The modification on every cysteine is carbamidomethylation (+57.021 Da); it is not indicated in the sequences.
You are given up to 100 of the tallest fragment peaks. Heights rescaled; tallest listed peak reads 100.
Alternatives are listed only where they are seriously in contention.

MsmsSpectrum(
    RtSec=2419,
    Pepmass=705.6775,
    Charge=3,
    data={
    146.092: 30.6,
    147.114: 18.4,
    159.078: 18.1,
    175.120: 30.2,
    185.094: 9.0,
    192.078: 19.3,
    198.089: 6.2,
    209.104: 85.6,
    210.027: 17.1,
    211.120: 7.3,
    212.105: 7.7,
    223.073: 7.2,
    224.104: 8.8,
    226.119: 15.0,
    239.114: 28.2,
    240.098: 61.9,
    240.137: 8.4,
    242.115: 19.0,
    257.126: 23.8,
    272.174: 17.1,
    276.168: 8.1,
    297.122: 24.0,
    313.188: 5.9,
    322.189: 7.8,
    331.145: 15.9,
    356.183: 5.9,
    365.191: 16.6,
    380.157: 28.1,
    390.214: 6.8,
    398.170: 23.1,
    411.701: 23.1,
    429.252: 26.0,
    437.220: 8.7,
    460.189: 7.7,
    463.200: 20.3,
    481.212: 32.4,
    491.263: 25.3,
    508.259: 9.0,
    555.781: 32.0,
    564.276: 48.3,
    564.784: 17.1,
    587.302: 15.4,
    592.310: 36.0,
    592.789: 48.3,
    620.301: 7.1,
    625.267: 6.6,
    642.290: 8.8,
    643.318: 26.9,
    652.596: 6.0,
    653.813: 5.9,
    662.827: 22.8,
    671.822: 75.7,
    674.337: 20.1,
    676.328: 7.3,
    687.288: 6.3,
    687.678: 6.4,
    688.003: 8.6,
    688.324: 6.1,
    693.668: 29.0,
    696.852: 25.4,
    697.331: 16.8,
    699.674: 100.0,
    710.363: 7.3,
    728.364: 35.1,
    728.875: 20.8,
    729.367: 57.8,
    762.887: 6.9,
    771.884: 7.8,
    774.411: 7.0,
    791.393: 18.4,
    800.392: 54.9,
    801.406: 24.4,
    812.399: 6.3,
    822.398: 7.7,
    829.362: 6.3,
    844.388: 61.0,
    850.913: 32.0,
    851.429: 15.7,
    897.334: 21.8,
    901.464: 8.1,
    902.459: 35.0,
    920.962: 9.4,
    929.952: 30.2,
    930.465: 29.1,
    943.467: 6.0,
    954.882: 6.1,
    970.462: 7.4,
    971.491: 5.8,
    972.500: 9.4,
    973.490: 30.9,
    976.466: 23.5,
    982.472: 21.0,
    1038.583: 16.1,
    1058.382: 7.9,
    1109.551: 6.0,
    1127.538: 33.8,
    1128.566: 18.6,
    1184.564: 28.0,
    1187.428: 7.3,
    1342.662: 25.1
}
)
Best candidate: QQGTTGSLGTGPSVDHTTNTR
How sure: 0.99
Other candidates: none found
Modified residues: none | Formula: C84H139N29O35 | Mass error: +5.6 ppm | Backbone bonds with an ion: 17 of 20 | Protein's organism: Nematostella vectensis | Residues whose order the peaks leave open: G3-T4, P12-S13
Fragment annotation: 175.120 [y1] | 276.168 [y2] | 390.214 [y3] | 491.263 [y4] | 592.310 [y5] | 729.367 [y6] | 365.191 [y6++] | 844.388 [y7] | 943.467 [y8] | 1127.538 [y10] | 564.276 [y10++] | 1184.564 [y11] | 592.789 [y11++] | 643.318 [y12++] | 671.822 [y13++] | 728.364 [y14++] | 771.884 [y15++] | 800.392 [y16++] | 850.913 [y17++] | 929.952 [y19++] | 620.301 [y19+++] | 257.126 [b2] | 356.183 [y6-H2O++] | 1109.551 [y10-H2O] | 662.827 [y13-H2O++] | 762.887 [y15-H2O++] | 791.393 [y16-H2O++] | 239.114 [b2-H2O] | 240.098 [b2-NH3] | 297.122 [b3-NH3] | 398.170 [b4-NH3] | 642.290 [b7-H2O] | 812.399 [b9-H2O] | 970.462 [b11-H2O] | 699.674 [p-H2O+++] | 159.078 [internal-GT] | 185.094 [internal-PS] | 224.104 [internal-GPS-H2O] | 242.115 [internal-GPS]

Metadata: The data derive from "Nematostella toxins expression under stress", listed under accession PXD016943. The origin of the sample is Nematostella vectensis. Sample conditions: material: whole polyps (3 females pooled); strain: North Carolina population; treatment: control (20 °C, normal conditions). Proteins were subjected to digestion with trypsin. Setup: Q Exactive, HCD.